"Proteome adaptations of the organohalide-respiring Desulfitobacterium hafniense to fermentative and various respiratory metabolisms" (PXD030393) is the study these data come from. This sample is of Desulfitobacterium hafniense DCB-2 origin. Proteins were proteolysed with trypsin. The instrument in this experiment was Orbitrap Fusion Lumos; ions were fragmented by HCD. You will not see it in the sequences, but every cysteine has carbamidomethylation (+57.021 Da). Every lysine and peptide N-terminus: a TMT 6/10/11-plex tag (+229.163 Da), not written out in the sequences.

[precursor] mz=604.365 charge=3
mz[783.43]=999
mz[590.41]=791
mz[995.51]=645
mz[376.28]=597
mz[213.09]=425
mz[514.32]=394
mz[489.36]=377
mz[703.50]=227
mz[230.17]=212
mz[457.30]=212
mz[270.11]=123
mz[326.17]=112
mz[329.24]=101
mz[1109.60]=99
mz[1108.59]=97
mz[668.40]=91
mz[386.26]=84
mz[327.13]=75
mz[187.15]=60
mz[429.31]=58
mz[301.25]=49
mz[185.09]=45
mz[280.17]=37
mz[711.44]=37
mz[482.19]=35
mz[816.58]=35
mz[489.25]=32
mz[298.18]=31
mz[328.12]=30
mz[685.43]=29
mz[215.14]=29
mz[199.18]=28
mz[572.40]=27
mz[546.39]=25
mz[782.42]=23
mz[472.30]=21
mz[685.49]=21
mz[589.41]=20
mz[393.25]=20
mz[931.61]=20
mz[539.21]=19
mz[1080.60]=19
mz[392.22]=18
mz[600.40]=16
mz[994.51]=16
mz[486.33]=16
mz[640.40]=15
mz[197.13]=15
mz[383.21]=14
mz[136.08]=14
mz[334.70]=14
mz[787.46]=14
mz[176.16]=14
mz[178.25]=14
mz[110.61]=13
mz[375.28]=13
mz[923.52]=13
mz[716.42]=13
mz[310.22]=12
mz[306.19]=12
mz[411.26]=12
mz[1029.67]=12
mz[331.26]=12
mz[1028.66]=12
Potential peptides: {"VGAGPGDPDLITLK": "99%"}
Theoretical neutral mass: 1810.0606 Da; Intensity explained: 92%; Backbone bonds with an ion: 12 of 13; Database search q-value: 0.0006; Termini: one end was not made by the enzyme; Residues the ladder does not order: P5-G6
Peak labels:
mz,ion
185.09,int. DP-CO
187.15,int. IT-CO
197.13,int. IT-H2O
213.09,int. DP
215.14,int. IT
230.17,cleaved tag
270.11,int. PGD
301.25,a1
326.17,int. PDL
327.13,int. GPGD
328.12,int. DPD
329.24,b1
376.28,y1
386.26,b2
429.31,a3
457.30,b3
482.19,int. PGDPD
486.33,a4
489.36,y2
514.32,b4
572.40,y3-H2O
590.41,y3
640.40,a6
668.40,b6
685.49,y4-H2O
703.50,y4
783.43,b7
816.58,y5
931.61,y6
995.51,b9
1028.66,y7
1029.67,y7 isotope
1080.60,a10
1108.59,b10
1109.60,b10 isotope